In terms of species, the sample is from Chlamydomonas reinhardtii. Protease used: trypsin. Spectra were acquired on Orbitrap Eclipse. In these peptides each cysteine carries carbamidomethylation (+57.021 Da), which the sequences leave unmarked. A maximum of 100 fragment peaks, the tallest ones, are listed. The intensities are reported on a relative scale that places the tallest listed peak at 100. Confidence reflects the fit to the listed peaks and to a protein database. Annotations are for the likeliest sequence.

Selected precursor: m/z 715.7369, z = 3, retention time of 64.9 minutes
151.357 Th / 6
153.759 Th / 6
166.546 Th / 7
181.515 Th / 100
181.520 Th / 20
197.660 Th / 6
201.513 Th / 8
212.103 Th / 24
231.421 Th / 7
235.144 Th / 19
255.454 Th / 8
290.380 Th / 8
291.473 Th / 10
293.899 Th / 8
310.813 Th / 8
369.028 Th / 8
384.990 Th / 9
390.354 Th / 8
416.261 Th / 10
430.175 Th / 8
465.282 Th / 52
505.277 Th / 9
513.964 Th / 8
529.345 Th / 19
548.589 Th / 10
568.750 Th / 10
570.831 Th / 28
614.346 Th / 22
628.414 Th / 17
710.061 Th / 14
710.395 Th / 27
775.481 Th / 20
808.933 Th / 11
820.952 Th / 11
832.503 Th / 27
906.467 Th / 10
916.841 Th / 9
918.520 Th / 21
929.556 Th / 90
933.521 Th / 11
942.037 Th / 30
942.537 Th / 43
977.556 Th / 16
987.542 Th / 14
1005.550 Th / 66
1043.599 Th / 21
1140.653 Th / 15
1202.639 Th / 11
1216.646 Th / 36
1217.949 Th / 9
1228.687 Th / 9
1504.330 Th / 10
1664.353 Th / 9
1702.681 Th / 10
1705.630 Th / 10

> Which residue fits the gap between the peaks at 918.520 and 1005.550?
A gap of 87.030 fits serine (S), residue mass 87.032.

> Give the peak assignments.
416.261: y3 +QLR, 529.345: y4 +L, 628.414: y5 +V, 775.481: y6 +F, 832.503: y7 +G, 929.556: y8 +P, 465.282: y8++, 1043.599: y9 +N, 1140.653: y10 +P, 570.831: y10++, 614.346: y11++ +S, 942.037: y17++, 918.520: b8, 1005.550: b9 +S, 1216.646: b11 +PN, 808.933: b15++, 933.521: y17-NH3++, 987.542: b9-H2O, 235.144: a2, 977.556: a9, 710.061: precursor-NH3+++, 212.103: int(PN), 710.395: precursor-NH3+++ isotope, 942.537: y17++ isotope

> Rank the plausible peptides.
VYAARPFISPNPGFVLQLR - secure

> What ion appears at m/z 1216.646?
The peak at m/z 1216.646 belongs to b11, i.e. the first 11 residues (VYAARPFISPN), charge 1+.